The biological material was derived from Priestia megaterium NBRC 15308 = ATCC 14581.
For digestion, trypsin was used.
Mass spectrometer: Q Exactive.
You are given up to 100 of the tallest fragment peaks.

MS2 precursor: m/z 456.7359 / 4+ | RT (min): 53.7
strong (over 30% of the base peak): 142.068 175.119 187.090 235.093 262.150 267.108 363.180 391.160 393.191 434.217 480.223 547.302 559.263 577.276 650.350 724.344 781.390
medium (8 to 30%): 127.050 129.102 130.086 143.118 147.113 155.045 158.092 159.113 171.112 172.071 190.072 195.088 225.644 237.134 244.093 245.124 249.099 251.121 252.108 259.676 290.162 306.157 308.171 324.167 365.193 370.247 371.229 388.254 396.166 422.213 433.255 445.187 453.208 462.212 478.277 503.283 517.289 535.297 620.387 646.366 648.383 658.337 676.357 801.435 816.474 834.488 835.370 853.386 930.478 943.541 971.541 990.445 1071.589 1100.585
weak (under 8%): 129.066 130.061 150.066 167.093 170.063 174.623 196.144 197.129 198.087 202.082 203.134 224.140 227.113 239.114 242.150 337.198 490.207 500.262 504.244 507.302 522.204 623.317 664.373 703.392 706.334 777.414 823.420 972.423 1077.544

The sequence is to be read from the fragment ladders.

The precursor, m/z 456.7359 with charge state 4+, has neutral mass 1822.914 Da.

From a start of water plus a proton (19.018), the y ions read from the C-terminal end:
y1 175.119: +156.101 = R
y2 262.150: +87.031 = S
y3 393.191: +131.041 = M
y4 480.223: +87.032 = S
y5 577.276: +97.053 = P
y6 724.344: +147.068 = F
y7 853.386: +129.042 = E
y8 990.445: +137.059 = H
Beyond the last y ion, up to the whole peptide (MH+): 833.48 = a stretch of undetermined residues

In the b series, reading runs from the N-terminus and begins at a proton (1.007):
b2 171.112: +170.105 = a gap (could be A + V, or G + L/I, in either order)
b3 308.171: +137.059 = H
b4 365.193: +57.022 = G
b5 478.277: +113.084 = L/I
b6 535.297: +57.020 = G
b7 648.383: +113.086 = L/I
b9 834.488: +186.105 = a gap (could be S + V, in either order)
b10 971.541: +137.053 = H
b11 1100.585: +129.044 = E

These singly charged ions give only part of the sequence: <170.105>HGLGL<186.105>HEFPSMSR. I and L are not distinguished.

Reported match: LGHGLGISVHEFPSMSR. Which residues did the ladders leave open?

LG accounts for the 170.105 gap (calc. 170.106).
SV accounts for the 186.105 gap (calc. 186.100).
Total: 1822.915 Da calculated, 1822.914 Da from the precursor.

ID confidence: confident
Matched peaks:
y1 +R	175.119
y2 +S	262.150
y3 +M	393.191
y4 +S	480.223
y5 +P	577.276
y6 +F	724.344
y7 +E	853.386
y8 +H	990.445
b2 +LG	171.112
b3 +H	308.171
b4 +G	365.193
b5 +L	478.277
b6 +G	535.297
b7 +I	648.383
b9 +SV	834.488
b10 +H	971.541
b11 +E	1100.585
y1-NH3	158.092
y2-NH3	245.124
y4-H2O	462.212
y5-H2O	559.263
y6-H2O	706.334
y7-H2O	835.370
b3-H2O	290.162
b6-H2O	517.289
b9-H2O	816.474
a2	143.118
a4	337.198
a6	507.302
a7	620.387
a10	943.541
int. GHG	252.108
int. SVH-H2O	306.157
int. SVH	324.167
int. LGIS	371.229
int. SVHE	453.208